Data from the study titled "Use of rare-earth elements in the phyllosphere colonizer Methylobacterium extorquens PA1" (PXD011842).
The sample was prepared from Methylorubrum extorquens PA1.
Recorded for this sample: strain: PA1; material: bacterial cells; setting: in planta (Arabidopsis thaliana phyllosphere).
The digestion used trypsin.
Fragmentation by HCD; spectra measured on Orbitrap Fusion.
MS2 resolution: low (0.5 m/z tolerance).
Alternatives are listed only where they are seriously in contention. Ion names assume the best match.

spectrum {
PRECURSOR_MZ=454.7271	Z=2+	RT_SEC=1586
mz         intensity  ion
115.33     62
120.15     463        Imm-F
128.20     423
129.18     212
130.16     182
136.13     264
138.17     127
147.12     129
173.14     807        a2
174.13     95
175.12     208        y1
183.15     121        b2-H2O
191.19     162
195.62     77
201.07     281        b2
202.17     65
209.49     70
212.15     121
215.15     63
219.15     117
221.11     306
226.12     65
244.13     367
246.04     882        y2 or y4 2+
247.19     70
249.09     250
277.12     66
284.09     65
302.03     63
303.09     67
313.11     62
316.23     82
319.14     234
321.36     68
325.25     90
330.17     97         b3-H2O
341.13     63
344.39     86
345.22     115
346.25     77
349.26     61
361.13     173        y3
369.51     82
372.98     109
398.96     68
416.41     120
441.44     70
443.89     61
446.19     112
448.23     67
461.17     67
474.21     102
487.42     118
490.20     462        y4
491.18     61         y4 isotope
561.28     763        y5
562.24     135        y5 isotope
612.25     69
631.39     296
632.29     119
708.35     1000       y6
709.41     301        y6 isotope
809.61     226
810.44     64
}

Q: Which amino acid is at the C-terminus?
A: It is arginine (R).

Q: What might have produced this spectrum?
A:
- VTFAEDAR, probability 99%

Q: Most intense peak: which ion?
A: The annotation at m/z 708.35 is y6, which stands for the last 6 residues (FAEDAR), charge 1+.

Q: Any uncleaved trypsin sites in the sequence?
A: No missed cleavages.

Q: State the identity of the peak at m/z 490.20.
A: m/z 490.20 is y4: the last 4 residues (EDAR), charge 1+.

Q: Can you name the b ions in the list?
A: b2.